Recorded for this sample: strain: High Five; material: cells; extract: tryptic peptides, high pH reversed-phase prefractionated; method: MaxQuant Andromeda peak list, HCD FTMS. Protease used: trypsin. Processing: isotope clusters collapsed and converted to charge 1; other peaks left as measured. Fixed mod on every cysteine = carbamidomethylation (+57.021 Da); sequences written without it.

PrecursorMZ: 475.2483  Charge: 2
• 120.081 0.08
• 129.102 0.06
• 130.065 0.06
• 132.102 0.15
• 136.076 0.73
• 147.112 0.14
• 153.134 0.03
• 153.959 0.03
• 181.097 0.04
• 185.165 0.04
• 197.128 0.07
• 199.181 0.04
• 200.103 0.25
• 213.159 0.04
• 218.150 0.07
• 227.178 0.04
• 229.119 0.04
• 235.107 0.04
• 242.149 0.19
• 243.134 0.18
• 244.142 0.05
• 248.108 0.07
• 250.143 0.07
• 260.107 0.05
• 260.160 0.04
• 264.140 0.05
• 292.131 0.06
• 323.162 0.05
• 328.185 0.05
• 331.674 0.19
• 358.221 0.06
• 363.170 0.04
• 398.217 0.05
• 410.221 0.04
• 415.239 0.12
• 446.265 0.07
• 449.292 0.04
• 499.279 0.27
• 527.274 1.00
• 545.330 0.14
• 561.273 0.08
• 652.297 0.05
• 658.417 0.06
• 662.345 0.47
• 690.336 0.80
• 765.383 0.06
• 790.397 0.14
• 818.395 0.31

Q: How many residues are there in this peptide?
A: 7 residues.

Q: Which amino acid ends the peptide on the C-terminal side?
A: L/I = leucine or isoleucine.

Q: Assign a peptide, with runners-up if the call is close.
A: RSPWYQI
P(correct): 0.85
Lower-ranked matches: none of these 0.15

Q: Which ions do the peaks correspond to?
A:
y1 +I	132.102
y2 +Q	260.160
b2 +RS	244.142
b4 +PW	527.274
b4^2+	264.140
b5 +Y	690.336
b6 +Q	818.395
y2-H2O	242.149
y2-NH3	243.134
a4	499.279
a5	662.345
a6	790.397
YQ internal	292.131
immonium Y	136.076

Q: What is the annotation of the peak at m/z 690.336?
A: The signal at m/z 690.336 corresponds to b5, namely the first 5 residues (RSPWY), charge 1+.